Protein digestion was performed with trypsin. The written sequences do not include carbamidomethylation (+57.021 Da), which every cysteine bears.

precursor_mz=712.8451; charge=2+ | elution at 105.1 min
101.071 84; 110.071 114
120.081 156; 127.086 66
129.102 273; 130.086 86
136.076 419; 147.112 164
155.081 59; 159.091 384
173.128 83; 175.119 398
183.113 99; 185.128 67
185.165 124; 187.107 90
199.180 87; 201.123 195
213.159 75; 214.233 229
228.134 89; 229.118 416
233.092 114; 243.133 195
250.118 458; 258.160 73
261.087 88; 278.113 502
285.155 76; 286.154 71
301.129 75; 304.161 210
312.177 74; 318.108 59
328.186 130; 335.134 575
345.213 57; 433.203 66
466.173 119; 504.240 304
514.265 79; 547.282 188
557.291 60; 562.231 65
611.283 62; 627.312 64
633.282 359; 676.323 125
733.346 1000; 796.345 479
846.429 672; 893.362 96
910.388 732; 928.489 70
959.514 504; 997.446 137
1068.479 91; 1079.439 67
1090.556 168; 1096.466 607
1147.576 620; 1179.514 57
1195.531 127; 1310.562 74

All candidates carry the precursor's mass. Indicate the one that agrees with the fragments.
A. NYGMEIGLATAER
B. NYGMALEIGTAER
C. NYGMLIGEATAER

The answer is C, NYGMLIGEATAER.

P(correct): 99%
Peak labels:
| m/z | ion |
|---|---|
| 136.076 | Imm-Y |
| 175.119 | y1 |
| 250.118 | a2 |
| 261.087 | b2-NH3 |
| 278.113 | b2 |
| 304.161 | y2 |
| 318.108 | b3-NH3 |
| 335.134 | b3 |
| 466.173 | b4 |
| 547.282 | y5 |
| 562.231 | b5-NH3 |
| 676.323 | y6 |
| 733.346 | y7 |
| 846.429 | y8 |
| 959.514 | y9 |
| 1090.556 | y10 |
| 1147.576 | y11 |